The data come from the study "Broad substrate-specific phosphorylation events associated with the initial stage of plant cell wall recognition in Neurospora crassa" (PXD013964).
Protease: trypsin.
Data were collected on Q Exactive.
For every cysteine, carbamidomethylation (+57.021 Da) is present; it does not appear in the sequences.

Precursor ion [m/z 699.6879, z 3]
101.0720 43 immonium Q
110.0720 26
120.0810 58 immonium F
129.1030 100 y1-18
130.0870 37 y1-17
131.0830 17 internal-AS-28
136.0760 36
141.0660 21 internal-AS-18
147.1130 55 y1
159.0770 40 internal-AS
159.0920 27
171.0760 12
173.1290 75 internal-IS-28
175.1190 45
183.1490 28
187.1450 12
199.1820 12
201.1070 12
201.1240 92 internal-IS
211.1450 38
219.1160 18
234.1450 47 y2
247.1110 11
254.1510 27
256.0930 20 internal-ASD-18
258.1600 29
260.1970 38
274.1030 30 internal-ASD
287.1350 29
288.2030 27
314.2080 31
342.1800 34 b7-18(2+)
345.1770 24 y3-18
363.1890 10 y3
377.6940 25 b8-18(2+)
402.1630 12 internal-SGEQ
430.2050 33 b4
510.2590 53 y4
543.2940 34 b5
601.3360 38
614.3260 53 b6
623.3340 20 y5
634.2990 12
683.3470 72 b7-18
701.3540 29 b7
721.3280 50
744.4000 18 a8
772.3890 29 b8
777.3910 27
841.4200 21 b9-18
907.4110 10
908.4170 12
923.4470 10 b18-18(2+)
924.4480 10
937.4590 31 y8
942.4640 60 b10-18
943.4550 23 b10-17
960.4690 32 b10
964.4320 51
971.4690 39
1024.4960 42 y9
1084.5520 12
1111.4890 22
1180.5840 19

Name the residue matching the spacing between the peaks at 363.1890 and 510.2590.
Taking the difference yields 147.0700, in agreement with phenylalanine (F), residue mass 147.0684.

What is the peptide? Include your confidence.
RASDLASASTISGEQIFESK
Probability: 99%